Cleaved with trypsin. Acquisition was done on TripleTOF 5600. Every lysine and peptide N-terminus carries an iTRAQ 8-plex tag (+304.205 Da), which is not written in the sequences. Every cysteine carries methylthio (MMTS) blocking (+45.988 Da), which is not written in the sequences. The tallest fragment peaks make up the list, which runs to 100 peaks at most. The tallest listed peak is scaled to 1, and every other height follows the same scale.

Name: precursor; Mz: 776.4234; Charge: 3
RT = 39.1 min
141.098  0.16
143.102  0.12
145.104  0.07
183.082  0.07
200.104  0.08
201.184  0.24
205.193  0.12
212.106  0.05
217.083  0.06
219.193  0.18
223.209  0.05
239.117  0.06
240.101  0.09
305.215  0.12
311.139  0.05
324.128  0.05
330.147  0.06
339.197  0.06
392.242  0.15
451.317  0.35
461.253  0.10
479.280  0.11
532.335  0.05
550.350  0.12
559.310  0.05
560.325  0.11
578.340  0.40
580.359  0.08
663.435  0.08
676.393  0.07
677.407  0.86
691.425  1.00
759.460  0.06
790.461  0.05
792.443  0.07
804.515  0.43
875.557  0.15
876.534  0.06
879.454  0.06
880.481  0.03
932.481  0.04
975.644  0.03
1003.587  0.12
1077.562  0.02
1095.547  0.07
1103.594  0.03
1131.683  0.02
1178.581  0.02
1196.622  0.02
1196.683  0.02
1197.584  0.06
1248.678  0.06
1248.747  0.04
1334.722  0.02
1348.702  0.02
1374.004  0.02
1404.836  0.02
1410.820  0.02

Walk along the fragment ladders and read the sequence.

The neutral mass of the precursor (m/z 776.4234, 3+) is 2326.248 Da.

We read the y series from the C-terminus, starting from water plus a proton (19.018):
y1 451.317: +432.299 = K(+304.21)
y2 580.359: +129.042 = E
y3 677.407: +97.048 = P
y4 792.443: +115.036 = D
y ion 1095.547: +303.104 = a gap, left open
Last y ion to whole peptide (MH+): 1231.71 = a gap, left open

With a proton (1.007) as the starting point, the b ladder from the N-terminus reads:
b1 392.242: +391.235 = S with the terminal +304.21
b2 479.280: +87.038 = S
b3 578.340: +99.060 = V
b4 691.425: +113.085 = L/I
b5 804.515: +113.090 = L/I
b6 875.557: +71.042 = A
b8 1131.683: +256.126 = a gap consistent with Q + Q

Joining the ladders at b 1131.683 and y 1095.547: 101.03 = T

Partial sequence: SSVLLA[256.126 Da]T[303.104 Da]DPEK. I and L are not distinguished.

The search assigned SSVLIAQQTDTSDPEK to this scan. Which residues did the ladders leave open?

256.126: QQ, 256.117 by calculation
303.104: DTS, 303.107 by calculation
Its calculated mass is 2326.248 Da, and the precursor gives 2326.248.

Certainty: 99%
Ion assignments:
200.104: int AQ
217.083: int TD
305.215: intact tag
392.242: b1
451.317: y1
479.280: b2
550.350: a3
560.325: b3-H2O
578.340: b3
580.359: y2
663.435: a4
677.407: y3
691.425: b4
792.443: y4
804.515: b5
875.557: b6
1095.547: y7
1131.683: b8
1178.581: y8-H2O